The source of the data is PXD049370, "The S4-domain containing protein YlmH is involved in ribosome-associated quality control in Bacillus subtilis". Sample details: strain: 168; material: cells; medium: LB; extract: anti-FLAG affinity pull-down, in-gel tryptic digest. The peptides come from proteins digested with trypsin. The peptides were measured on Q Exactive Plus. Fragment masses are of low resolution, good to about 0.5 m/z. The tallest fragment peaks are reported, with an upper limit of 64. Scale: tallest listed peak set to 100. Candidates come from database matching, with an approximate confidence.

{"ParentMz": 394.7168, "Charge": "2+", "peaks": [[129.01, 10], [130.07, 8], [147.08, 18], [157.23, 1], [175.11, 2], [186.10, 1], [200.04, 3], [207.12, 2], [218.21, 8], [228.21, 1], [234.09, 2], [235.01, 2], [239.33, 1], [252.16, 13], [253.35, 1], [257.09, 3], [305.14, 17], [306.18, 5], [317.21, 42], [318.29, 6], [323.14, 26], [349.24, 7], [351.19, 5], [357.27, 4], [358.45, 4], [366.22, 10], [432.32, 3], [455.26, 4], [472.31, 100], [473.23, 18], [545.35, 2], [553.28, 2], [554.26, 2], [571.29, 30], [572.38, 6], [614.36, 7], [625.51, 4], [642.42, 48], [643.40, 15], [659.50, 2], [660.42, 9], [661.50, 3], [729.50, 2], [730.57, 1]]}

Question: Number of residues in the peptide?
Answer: Residues: 7.

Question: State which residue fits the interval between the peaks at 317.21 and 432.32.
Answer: The distance between the peaks is 115.11, which fits the residue mass of aspartate (D), 115.03.

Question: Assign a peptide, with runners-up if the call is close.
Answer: RAEDVAK
Est. probability: 0.99

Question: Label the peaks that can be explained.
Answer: y1 = 147.08, y2 = 218.21, y3 = 317.21, y4 = 432.32, b2 = 228.21, b3 = 357.27, b4 = 472.31, b5 = 571.29, b6 = 642.42, b4-NH3 = 455.26, b5-H2O = 553.28, b4 M+1 = 473.23, b5 M+1 = 572.38, b6 M+1 = 643.40